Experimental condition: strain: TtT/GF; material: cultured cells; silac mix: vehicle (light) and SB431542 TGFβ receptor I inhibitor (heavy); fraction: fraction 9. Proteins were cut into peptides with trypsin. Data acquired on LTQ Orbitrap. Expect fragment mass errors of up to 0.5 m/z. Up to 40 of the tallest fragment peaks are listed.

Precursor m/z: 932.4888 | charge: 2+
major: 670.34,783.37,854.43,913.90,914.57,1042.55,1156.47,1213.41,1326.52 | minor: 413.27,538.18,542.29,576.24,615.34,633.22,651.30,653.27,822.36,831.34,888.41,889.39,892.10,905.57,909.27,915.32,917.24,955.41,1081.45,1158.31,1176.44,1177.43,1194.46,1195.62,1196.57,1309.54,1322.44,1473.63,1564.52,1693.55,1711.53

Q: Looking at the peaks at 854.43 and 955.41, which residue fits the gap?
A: That is a gap of 100.98, so it matches threonine (T) (residue mass 101.05).

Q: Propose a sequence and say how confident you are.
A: MASTFIGNSTAIQELFK[Label:13C(6)]
Reliability: very high, 99%

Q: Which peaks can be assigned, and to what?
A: y3 at 413.27, b5 at 538.18, y4 at 542.29, b6-H2O at 633.22, b6 at 651.30, y5-NH3 at 653.27, y5 at 670.34, y6 at 783.37, b8 at 822.36, y15 2+ at 831.34, y7 at 854.43, b9 at 909.27, y8 at 955.41, y9 at 1042.55, b11 at 1081.45, y10 at 1156.47, b12-H2O at 1176.44, b12 at 1194.46, y11-NH3 at 1196.57, y11 at 1213.41, y12-NH3 at 1309.54, b13 at 1322.44, y12 at 1326.52, y13 at 1473.63, b15 at 1564.52, b16-H2O at 1693.55, b16 at 1711.53

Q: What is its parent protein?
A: Tubulin beta-6 chain (Tubb6, Q922F4), residues 363 to 379.